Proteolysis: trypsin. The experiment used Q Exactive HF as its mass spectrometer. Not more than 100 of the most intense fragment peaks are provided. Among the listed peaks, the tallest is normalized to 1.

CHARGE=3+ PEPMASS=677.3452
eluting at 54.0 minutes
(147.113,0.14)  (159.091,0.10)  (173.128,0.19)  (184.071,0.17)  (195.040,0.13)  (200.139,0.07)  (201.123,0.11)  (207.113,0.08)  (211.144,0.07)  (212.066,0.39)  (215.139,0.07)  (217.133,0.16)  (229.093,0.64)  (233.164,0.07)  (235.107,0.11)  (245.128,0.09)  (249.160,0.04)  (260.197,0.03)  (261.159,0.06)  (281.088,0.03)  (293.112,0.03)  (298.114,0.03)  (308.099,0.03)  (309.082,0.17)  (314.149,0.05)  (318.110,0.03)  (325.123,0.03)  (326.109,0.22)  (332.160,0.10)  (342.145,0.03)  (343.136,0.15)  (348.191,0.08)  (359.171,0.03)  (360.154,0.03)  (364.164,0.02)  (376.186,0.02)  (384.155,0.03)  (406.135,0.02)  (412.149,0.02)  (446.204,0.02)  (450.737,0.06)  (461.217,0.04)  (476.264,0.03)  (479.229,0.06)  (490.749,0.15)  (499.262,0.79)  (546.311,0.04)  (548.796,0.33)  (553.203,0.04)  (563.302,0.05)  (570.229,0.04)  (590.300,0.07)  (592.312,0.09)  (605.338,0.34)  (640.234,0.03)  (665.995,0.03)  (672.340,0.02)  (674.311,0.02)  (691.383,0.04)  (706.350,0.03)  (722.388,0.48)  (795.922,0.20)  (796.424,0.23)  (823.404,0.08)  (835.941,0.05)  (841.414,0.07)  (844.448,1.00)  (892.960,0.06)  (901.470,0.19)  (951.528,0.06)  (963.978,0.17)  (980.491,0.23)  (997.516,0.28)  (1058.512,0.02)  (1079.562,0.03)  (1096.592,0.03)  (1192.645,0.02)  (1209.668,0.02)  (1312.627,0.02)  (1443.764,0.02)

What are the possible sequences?
  NNNPFSFLVPPQESQRR: 99%

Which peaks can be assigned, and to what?
546.311  y4
450.737  y7++
997.516  y8
499.262  y8++
1096.592  y9
548.796  y9++
1209.668  y10
605.338  y10++
1443.764  y12
722.388  y12++
795.922  y13++
844.448  y14++
563.302  y14+++
901.470  y15++
229.093  b2
343.136  b3
980.491  y8-NH3
490.749  y8-NH3++
1079.562  y9-NH3
1192.645  y10-NH3
835.941  y14-NH3++
892.960  y15-NH3++
212.066  b2-NH3
325.123  b3-H2O
326.109  b3-NH3
570.229  b5-NH3
207.113  int. FS-CO
217.133  int. PF-CO
233.164  int. FL-CO
235.107  int. FS
245.128  int. PF
261.159  int. FL
314.149  int. PFS-H2O
332.160  int. PFS
348.191  int. SFL
359.171  int. NPF
446.204  int. NPFS
479.229  int. PFSF
592.312  int. PFSFL
691.383  int. PFSFLV
796.424  y13++ isotope